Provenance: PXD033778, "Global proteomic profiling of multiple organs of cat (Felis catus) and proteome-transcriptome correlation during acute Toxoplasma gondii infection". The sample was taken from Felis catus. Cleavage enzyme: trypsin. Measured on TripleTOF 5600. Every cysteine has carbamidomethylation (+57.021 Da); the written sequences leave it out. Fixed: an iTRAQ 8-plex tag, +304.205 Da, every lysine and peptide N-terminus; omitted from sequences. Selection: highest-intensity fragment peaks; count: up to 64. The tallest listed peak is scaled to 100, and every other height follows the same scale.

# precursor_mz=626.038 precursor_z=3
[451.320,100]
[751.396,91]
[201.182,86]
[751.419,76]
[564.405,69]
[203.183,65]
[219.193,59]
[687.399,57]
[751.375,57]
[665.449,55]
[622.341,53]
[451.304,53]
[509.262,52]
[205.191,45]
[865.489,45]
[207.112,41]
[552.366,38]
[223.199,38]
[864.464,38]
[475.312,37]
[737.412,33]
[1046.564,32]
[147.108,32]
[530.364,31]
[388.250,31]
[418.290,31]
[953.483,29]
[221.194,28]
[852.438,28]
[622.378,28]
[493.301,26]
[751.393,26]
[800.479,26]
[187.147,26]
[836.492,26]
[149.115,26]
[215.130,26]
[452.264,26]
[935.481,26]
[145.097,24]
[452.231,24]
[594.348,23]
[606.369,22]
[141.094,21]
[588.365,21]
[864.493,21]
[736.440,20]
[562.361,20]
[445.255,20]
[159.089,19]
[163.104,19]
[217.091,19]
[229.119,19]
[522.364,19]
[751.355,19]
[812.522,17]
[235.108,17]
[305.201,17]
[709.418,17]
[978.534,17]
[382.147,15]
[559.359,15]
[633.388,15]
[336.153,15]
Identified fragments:
451.320	y1 +K
564.405	y2 +I
665.449	y3 +T
812.522	y4 +F
509.262	b2 +M[+15.9949]G
622.341	b3 +I
751.396	b4 +E
864.493	b5 +I
687.399	b4-CH4SO
800.479	b5-CH4SO
594.348	a3
836.492	a5
336.153	int(SFT)
Best candidate: M[+15.9949]GIEILSFTIK, probability 0.99
Formula: C72[13C]14H146N18[15N]2O23S
Explained intensity: 28%
Observed mass: 1875.092 Da
Order not fixed by the main ion series: M1-G2, L6-S7